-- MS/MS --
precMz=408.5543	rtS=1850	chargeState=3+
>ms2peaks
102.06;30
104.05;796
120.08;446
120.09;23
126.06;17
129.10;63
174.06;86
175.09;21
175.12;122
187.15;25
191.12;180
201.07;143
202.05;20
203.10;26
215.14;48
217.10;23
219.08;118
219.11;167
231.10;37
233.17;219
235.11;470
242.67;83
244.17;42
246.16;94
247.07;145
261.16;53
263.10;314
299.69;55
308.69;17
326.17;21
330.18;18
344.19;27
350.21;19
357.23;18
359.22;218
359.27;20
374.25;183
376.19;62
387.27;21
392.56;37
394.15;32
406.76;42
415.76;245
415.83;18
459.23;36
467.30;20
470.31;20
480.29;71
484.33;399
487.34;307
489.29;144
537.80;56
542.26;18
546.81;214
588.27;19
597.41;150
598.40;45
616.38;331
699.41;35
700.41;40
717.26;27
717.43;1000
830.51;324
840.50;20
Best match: MDFLTELKAR
How sure: 99%
Formula: C54H90N14O16S
Share of listed intensity explained: 79%
Bonds covered: 9 of 9
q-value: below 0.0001
Source protein: Farnesyl diphosphate synthase (SAMN02745219_02213, A0A1M6I681)
Location: 1-10
Precursor neutral mass: 1222.641 Da
Explained peaks: 102.06 [imm E] | 104.05 [imm M] | 120.08 [imm F] | 175.12 [y1] | 187.15 [internal-LT-CO] | 203.10 [internal-TE-CO] | 215.14 [internal-LT] | 219.08 [a2] | 231.10 [internal-TE] | 233.17 [internal-FL-CO] | 235.11 [internal-DF-CO] | 244.17 [y4++] | 246.16 [y2] | 247.07 [b2] | 261.16 [internal-FL] | 263.10 [internal-DF] | 299.69 [y5-H2O++] | 308.69 [y5++] | 350.21 [y6-H2O++] | 357.23 [y3-NH3] | 359.22 [y6++] | 374.25 [y3] | 376.19 [internal-DFL] | 394.15 [b3] | 406.76 [y7-H2O++] | 415.76 [y7++] | 470.31 [y4-NH3] | 480.29 [y8-H2O++] | 487.34 [y4] | 489.29 [y8++] | 537.80 [y9-H2O++] | 546.81 [y9++] | 616.38 [y5] | 699.41 [y6-H2O] | 700.41 [y6-NH3] | 717.43 [y6] | 830.51 [y7]

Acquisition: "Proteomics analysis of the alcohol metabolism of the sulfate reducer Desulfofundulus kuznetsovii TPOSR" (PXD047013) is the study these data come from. Biological source: Desulfofundulus sp. TPOSR. Sample details: strain: TPOSR (DSM 110707); genome: GCF_011393055.1; material: cells; treatment: lactate (20 mM) as electron donor; time: mid-exponential phase. Proteins were cut into peptides with trypsin. Measured on Orbitrap Exploris 480 (HCD).